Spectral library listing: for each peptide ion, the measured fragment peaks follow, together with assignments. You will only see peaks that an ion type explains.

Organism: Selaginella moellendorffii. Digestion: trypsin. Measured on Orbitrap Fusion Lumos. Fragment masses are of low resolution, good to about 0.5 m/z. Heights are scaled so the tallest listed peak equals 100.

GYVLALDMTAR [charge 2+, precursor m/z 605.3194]
320.33 32 b3
478.45 25 y4
495.53 23 y9^2
504.40 68 b5
589.59 21 a6
593.41 84 y5
594.42 28 y5 iso1
596.59 100 p-H2O^2
617.55 35 b6
706.57 96 y6
707.59 32 y6 iso1
732.61 26 b7
777.59 91 y7
778.58 26 y7 iso1
863.75 22 b8
890.67 70 y8
891.63 26 y8 iso1
964.67 39 b9
965.63 18 b9 iso1
Confidence: 0.99

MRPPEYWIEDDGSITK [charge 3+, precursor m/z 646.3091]
480.96 40 b7^2
489.50 21 y9^2
537.57 100 b8^2
582.61 19 y10^2
602.14 40 b9^2
611.58 14 b5
620.47 13 y6
735.61 30 y7
736.60 14 y7 iso1
774.47 22 b6
775.53 11 b6 iso1
845.85 16 b14^2
864.60 77 y8
865.55 34 y8 iso1
960.67 22 b7
961.66 12 b7 iso1
977.67 21 y9
978.67 9 y9 iso1
Confidence: 0.99

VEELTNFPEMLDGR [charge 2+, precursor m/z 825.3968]
471.45 7 b4
591.50 8 y5
668.58 6 b6-H2O
669.56 13 b6-NH3
686.54 11 b6
711.80 12 y12^2
720.60 8 y6
767.19 7 y13-H2O^2
805.59 10 a7
816.70 23 p-H2O^2
817.65 100 y7
818.61 41 y7 iso1
964.77 54 y8
965.76 31 y8 iso1
1059.74 7 b9
1078.76 32 y9
1079.78 22 y9 iso1
1179.81 33 y10
1180.80 29 y10 iso1
1292.94 8 y11
1293.88 7 y11 iso1
Confidence: 0.99

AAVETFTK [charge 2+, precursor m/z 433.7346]
395.32 2 y3
425.01 100 p-H2O^2
454.37 3 b5-H2O
496.35 2 y4
625.47 7 y5
626.50 2 y5 iso1
724.58 13 y6
725.51 5 y6 iso1
Confidence: 0.99

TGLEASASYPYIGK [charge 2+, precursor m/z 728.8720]
472.42 23 b5
577.47 84 y5
612.48 30 b7-H2O
740.58 48 y6
827.65 100 y7
828.66 35 y7 iso1
852.64 50 a9
862.58 42 b9-H2O
880.67 28 b9 or y8-H2O
898.65 77 y8
899.68 45 y8 iso1
985.73 100 y9
986.72 47 y9 iso1
1056.78 62 y10
1185.82 26 y11
1253.90 48 b12
1254.85 25 b12 iso1
Confidence: 0.99

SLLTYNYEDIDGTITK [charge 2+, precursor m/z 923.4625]
415.42 9 b4
519.50 16 y5
560.53 16 b5-H2O
634.57 37 y6
635.59 13 y6 iso1
674.61 10 b6-H2O
675.57 12 b6-NH3
747.69 14 y7
767.30 20 y13^2
837.68 11 b7-H2O
838.66 20 b7-NH3
855.70 14 b7
862.72 36 y8
863.70 20 y8 iso1
914.85 20 p-H2O^2
967.64 9 b8-NH3
991.76 72 y9
992.75 32 y9 iso1
1099.77 10 b9
1154.84 64 y10
1155.88 42 y10 iso1
1194.89 9 b10-H2O
1195.85 12 b10-NH3
1212.82 11 b10
1268.89 100 y11
1269.88 69 y11 iso1
1327.89 10 b11
1328.87 9 b11 iso1
1431.96 53 y12
1432.95 45 y12 iso1
1533.06 44 y13
1534.04 44 y13 iso1
Confidence: 0.99